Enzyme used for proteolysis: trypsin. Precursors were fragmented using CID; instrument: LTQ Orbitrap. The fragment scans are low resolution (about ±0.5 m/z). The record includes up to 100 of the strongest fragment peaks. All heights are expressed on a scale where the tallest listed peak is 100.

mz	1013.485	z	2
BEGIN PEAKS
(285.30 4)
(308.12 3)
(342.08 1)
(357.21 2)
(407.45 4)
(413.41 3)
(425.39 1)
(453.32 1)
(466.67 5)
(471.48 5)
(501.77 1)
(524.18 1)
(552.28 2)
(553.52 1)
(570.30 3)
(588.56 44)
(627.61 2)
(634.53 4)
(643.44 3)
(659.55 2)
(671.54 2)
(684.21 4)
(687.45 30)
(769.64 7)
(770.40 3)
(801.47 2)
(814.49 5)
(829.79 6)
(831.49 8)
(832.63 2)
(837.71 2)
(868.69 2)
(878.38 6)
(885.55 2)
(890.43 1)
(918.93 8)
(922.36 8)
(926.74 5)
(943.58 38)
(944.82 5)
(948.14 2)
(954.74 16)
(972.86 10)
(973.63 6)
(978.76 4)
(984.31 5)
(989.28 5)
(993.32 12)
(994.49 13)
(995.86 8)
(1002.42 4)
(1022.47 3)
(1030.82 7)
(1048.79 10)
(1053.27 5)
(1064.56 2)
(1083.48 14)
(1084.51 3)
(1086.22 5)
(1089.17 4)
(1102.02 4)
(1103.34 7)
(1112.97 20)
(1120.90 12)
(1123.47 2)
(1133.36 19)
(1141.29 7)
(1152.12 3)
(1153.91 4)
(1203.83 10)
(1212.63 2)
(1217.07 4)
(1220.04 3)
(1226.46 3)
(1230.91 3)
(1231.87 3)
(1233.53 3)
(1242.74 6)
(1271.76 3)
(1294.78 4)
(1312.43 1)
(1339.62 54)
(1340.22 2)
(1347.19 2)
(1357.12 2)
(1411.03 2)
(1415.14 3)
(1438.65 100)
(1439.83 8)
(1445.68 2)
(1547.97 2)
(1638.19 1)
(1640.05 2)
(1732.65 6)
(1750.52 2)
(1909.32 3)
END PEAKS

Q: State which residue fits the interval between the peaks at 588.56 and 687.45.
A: Delta = 98.89; match: valine (V) (residue mass 99.07).

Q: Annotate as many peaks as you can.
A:
y5 588.56
y6 687.45
b7 814.49
b8 943.58
b9-H2O 1022.47
y9 1083.48
y9 iso1 1084.51
b10 1226.46
b11 1339.62
b12 1438.65

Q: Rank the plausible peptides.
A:
  WEEAARAEPWIVPEDEV	near certain

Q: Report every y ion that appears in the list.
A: y5, y6 and y9.